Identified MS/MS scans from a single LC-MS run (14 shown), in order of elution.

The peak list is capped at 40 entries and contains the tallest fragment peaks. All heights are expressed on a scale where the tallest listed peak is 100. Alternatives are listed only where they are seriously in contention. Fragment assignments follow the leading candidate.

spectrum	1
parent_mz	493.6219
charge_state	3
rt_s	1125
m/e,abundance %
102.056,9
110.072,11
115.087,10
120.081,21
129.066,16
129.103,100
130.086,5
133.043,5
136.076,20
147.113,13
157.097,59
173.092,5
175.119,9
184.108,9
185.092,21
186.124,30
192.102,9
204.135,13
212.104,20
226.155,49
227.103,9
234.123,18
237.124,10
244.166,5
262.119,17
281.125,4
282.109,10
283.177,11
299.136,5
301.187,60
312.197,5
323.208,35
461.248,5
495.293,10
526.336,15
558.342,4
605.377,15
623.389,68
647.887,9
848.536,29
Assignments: y1 +K (147.113); y2 +G (204.135); y3 +P (301.187); y5 +PK (526.336); y6 +P (623.389); y6++ (312.197); y8 +PK (848.536); y12++ (647.887); b2 +SP (185.092); b3 +N (299.136); y1-H2O (129.103); y1-NH3 (130.086); y2-H2O (186.124); y3-H2O (283.177); b3-H2O (281.125); b3-NH3 (282.109); a2 (157.097); int PN-CO (184.108); int PN (212.104); int KP (226.155); int NF-CO (234.123); int NF (262.119); int PKP (323.208); Imm-F (120.081)
Assignment: SPNFGKPKPPKPGK
Probability correct: 99%

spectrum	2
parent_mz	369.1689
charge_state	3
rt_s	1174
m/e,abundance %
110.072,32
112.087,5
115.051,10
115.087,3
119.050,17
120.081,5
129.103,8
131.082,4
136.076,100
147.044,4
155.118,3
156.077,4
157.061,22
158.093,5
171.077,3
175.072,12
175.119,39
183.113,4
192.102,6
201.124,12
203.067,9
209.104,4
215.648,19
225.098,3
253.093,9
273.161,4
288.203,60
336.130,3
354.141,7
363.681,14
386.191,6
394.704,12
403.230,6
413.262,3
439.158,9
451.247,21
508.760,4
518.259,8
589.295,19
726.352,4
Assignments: y1 +R (175.119); y2 +L (288.203); y3 +D (403.230); y4 +D (518.259); y5 +A (589.295); y6 +H (726.352); y6++ (363.681); y1-NH3 (158.093); int HA (209.104); int DH-CO (225.098); int DH (253.093); int TDH-H2O (336.130); int TDH (354.141); int DHAD (439.158); Imm-H (110.072); Imm-R-NH3 (112.087); Imm-Y (136.076)
Assignment: YTDHADDLR
Probability correct: 99%

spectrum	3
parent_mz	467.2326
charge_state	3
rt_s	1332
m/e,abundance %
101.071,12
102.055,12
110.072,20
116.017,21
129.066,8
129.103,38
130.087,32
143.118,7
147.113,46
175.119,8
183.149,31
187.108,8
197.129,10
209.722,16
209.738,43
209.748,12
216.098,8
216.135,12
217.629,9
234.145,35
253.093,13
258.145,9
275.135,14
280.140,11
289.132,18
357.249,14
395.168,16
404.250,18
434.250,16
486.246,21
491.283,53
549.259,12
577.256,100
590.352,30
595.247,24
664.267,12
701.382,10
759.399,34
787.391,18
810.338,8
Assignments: y1 +K (147.113); y2 +S (234.145); y4 +GL (404.250); y5 +S (491.283); y6 +V (590.352); b3 +AAH (280.140); b4 +D (395.168); b6 +AE (595.247); b8 +SQ (810.338); y1-H2O (129.103); y1-NH3 (130.087); y2-H2O (216.135); y7-NH3 (701.382); b7-H2O (664.267); int SGL (258.145); Imm-Q (101.071); Imm-E (102.055); Imm-H (110.072)
Assignment: AAHDAESQVSGLSK
Probability correct: 99%

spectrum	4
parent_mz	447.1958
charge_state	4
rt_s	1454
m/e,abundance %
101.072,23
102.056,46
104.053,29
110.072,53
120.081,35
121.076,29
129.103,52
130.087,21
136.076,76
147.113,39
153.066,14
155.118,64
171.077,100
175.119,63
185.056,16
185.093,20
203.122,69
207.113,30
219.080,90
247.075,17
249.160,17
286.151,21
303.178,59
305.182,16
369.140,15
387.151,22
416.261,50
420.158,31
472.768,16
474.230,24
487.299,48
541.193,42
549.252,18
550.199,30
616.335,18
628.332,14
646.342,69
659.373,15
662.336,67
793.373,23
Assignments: y1 +R (175.119); y2 +Q (303.178); y3 +L (416.261); y4 +A (487.299); y5 +E (616.335); b10++ (550.199); y2-NH3 (286.151); y8-H2O++ (474.230); b10-H2O++ (541.193); a1 (102.056); int DAEA (387.151); Imm-Q (101.072); Imm-M (104.053); Imm-H (110.072); Imm-Y (136.076)
Assignment: EMHGGDHGYDAEALQR
Probability correct: 90%

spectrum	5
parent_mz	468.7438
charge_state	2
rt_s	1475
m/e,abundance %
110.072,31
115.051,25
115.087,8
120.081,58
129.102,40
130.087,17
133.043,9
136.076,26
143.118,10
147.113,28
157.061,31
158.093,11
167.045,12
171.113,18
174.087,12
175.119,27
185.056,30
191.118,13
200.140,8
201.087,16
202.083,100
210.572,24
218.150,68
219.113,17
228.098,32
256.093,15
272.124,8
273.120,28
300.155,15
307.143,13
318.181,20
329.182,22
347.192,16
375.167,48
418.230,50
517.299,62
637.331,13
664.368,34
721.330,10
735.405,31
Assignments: y1 +K (147.113); y2 +A (218.150); y3 +E (347.192); y4 +A (418.230); y5 +V (517.299); y6 +F (664.368); y7 +A (735.405); b2 +SN (202.083); b3 +A (273.120); y1-H2O (129.102); y1-NH3 (130.087); y2-H2O (200.140); y3-H2O (329.182); b2-NH3 (185.056); b3-NH3 (256.093); a2 (174.087); int VA-CO (143.118); int VA (171.113); int AF-CO (191.118); int AE (201.087); int AF (219.113); int AEA (272.124); int VAE (300.155); int AFV (318.181); Imm-F (120.081)
Assignment: SNAFVAEAK
Probability correct: 99%

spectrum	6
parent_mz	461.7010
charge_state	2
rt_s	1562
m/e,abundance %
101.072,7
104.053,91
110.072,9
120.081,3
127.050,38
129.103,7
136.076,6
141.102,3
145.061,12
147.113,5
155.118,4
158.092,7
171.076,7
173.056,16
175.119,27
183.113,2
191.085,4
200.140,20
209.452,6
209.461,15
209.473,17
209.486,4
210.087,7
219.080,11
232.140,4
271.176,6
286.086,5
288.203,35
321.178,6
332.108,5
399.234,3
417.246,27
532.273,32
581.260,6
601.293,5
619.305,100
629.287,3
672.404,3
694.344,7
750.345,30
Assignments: y1 +R (175.119); y2 +L (288.203); y3 +E (417.246); y4 +D (532.273); y5 +S (619.305); y6 +M (750.345); b2 +GD (173.056); y1-NH3 (158.092); y2-NH3 (271.176); y3-H2O (399.234); y5-H2O (601.293); b3-H2O (286.086); a2 (145.061); int MS-CO (191.085); int MS (219.080); int SDE (332.108); Imm-M (104.053)
Assignment: GDMSDELR
Probability correct: 99%

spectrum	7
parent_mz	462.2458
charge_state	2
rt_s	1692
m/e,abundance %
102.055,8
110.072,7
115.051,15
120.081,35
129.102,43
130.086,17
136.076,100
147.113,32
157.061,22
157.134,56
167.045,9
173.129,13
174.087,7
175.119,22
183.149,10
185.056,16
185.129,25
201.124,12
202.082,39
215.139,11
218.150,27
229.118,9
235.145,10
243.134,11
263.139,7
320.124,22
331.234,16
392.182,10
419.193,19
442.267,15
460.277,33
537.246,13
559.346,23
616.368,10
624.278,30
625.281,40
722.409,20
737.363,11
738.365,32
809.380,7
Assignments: y1 +K (147.113); y2 +A (218.150); y3 +L (331.234); y4 +E (460.277); y5 +V (559.346); y6 +Y (722.409); b2 +SN (202.082); y1-H2O (129.102); y1-NH3 (130.086); y2-NH3 (201.124); y4-H2O (442.267); b2-NH3 (185.056); a2 (174.087); int LA-CO (157.134); int LA (185.129); int EL-CO (215.139); int VE (229.118); int YV-CO (235.145); int EL (243.134); int YV (263.139); int YVE (392.182); Imm-E (102.055); Imm-Y (136.076)
Assignment: SNYVELAK
Probability correct: 99%

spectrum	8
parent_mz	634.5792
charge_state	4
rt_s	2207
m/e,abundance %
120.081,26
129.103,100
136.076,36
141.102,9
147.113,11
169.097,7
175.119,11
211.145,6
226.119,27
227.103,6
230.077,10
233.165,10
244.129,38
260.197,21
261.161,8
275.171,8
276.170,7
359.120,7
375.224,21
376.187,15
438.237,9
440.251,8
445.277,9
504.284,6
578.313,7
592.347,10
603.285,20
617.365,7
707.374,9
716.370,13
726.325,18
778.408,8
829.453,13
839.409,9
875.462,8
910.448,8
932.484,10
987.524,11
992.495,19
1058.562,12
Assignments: y1 +K (147.113); y3 +GA (275.171); y5 +GI (445.277); y6 +F (592.347); y7 +D (707.374); y8 +A (778.408); y9 +P (875.462); y9++ (438.237); y10 +G (932.484); y1-H2O (129.103); y17-H2O++ (910.448); b3-H2O++ (141.102); int GPA (226.119); Imm-F (120.081); Imm-Y (136.076)
Assignment: VAKPNSTPEKPQYYGPADFGIGAK
Probability correct: 90%
Probable second peptide in the scan: LPASALLGQENR [z=2] - y1 (175.119); b2 (211.145); b5 (440.251); y5 (603.285); y6 (716.370); y7 (829.453); y9 (987.524); y10 (1058.562)

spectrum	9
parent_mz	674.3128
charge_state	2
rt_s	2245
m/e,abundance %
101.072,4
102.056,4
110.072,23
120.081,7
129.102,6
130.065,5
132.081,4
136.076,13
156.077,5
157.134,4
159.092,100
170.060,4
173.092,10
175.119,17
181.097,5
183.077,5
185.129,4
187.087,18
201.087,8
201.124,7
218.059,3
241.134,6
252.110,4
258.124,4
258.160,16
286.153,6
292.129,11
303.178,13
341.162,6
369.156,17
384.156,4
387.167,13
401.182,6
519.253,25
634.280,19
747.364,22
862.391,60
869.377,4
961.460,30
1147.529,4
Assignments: y1 +R (175.119); y2 +Q (303.178); y4 +SE (519.253); y5 +D (634.280); y6 +I (747.364); y7 +D (862.391); y8 +V (961.460); y9 +W (1147.529); b2 +EA (201.087); b3 +W (387.167); y2-NH3 (286.153); b2-H2O (183.077); b3-H2O (369.156); a1 (102.056); a2 (173.092); int AW (258.124); int WVD (401.182); Imm-Q (101.072); Imm-W (159.092)
Assignment: EAWVDIDSEQR
Probability correct: 99%

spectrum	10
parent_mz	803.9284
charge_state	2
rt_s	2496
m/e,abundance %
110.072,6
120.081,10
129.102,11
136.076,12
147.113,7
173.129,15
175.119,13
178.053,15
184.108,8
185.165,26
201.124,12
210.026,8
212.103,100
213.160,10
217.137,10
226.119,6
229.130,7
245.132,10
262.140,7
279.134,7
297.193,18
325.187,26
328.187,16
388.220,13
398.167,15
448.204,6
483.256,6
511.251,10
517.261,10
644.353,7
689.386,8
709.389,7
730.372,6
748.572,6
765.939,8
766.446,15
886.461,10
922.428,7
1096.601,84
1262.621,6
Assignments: y1 +K (147.113); y4 +GPS (388.220); y5 +E (517.261); y7 +NV (730.372); y9 +GV (886.461); y11 +PL (1096.601); b4 (398.167); b5 +I (511.251); y1-H2O (129.102); a5 (483.256); int PNI (325.187)
Assignment: DAPNIPLGVNVEGPSK
Probability correct: 90%

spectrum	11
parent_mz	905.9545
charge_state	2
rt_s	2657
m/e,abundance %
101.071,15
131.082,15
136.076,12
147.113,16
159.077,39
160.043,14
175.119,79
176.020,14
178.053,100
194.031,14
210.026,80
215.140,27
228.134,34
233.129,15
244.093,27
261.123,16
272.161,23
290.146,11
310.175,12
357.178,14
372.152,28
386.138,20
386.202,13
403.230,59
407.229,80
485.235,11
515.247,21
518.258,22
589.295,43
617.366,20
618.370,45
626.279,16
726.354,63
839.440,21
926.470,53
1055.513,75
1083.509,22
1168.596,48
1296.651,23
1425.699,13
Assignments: y1 +R (175.119); y2 +D (290.146); y3 +L (403.230); y4 +D (518.258); y5 +A (589.295); y6 +H (726.354); y7 +L (839.440); y8 +S (926.470); y9 +E (1055.513); y10 +I (1168.596); y11 +Q (1296.651); y12 +E (1425.699); b2 +SA (159.077); b3 +L (272.161); b4 +N (386.202); b5 +E (515.247); b6-NH3 (626.279); a2 (131.082); int LN (228.134); int NE (244.093); int LNE (357.178); int NEQ (372.152); int LNEQ (485.235); Imm-Q (101.071)
Assignment: SALNEQIESLHADLDR
Probability correct: 99%

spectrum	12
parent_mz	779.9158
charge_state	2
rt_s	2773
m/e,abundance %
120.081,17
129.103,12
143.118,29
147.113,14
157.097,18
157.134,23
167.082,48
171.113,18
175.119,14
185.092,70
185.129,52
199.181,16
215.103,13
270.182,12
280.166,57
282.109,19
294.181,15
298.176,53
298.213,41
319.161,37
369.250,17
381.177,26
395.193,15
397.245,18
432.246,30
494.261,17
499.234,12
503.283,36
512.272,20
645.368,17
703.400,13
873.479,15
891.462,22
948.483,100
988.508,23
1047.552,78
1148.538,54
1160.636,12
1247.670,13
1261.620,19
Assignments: y1 +K (147.113); y3 +GD (319.161); y4 +I (432.246); y5 +A (503.283); y7 +TV (703.400); y9 +GM (891.462); y10 +G (948.483); y11 +V (1047.552); y12 +I (1160.636); y13 +S (1247.670); b2 +VD (215.103); b5 +PSI (512.272); y1-H2O (129.103); b4-H2O (381.177); b5-H2O (494.261); int IVG (270.182); int PSI-H2O (280.166); int PSI (298.176); int PSIV (397.245)
Assignment: VDPSIVGGMTVAIGDK
Probability correct: 99%

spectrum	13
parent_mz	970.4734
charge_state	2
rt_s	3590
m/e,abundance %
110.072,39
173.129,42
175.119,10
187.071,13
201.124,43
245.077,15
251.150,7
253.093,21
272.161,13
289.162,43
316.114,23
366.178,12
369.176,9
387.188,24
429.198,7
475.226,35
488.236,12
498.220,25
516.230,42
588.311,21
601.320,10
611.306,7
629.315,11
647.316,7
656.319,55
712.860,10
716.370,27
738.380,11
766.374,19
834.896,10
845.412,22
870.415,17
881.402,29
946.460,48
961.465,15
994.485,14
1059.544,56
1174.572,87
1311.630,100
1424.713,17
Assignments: y1 +R (175.119); y3 +GG (289.162); y5 +GE (475.226); y6 +L (588.311); y7 +Q (716.370); y8 +E (845.412); y9 +T (946.460); y10 +L (1059.544); y11 +D (1174.572); y12 +H (1311.630); y12++ (656.319); y13 +I (1424.713); y13++ (712.860); y15++ +DE (834.896); y16++ +A (870.415); b2 +SL (201.124); b3 +A (272.161); b4 +D (387.188); b5 +E (516.230); b6 +I (629.315); b7 +H (766.374); b8 +D (881.402); b9 +L (994.485); y12-H2O++ (647.316); b4-H2O (369.176); b5-H2O (498.220); b6-H2O (611.306); a2 (173.129); a5 (488.236); a6 (601.320); a7 (738.380); parent-H2O++ (961.465); int AD (187.071); int DE (245.077); int IH (251.150); int HD (253.093); int ADE (316.114); int IHD (366.178); int LADE (429.198); Imm-H (110.072)
Assignment: SLADEIHDLTEQLGEGGR
Probability correct: 99%

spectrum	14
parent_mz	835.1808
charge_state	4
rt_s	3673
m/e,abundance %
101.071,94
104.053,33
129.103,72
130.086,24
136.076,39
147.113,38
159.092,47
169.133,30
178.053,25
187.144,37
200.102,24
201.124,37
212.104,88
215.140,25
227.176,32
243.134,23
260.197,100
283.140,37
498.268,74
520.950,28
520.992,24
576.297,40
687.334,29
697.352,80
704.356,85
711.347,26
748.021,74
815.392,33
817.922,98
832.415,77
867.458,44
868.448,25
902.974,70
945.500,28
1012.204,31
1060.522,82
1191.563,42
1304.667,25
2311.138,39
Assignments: y1 +K (147.113); y2 +L (260.197); y5 +NSD (576.297); y6 +Q (704.356); y7 +Q (832.415); y8 +L (945.500); y9 +D (1060.522); y10 +M (1191.563); b6 (498.268); b14++ (697.352); b16++ +LQ (817.922); b17++ +V (867.458); b18++ +A (902.974); y1-H2O (129.103); y1-NH3 (130.086); y6-NH3 (687.334); y7-NH3 (815.392); int TL-CO (187.144); int AQ (200.102); int GPG (212.104); int TL (215.140); int LE (243.134); Imm-Q (101.071); Imm-M (104.053)
Assignment: KGPGSAPDKPTDLELQVAQTLMDLQQNSDLK
Probability correct: 90%

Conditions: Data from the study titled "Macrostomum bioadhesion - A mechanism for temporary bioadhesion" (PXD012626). Sample origin: Macrostomum lignano. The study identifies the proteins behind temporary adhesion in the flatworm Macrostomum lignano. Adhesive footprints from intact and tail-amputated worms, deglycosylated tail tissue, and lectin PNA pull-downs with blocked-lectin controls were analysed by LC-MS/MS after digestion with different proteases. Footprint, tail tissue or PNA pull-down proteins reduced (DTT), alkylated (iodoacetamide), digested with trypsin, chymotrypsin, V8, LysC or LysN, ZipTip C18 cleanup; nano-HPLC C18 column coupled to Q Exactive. Conditions of this sample: strain: DV1; material: tail tissue; extract: deglycosylated. Proteolysis: trypsin. MS/MS on Q Exactive, fragmentation by HCD.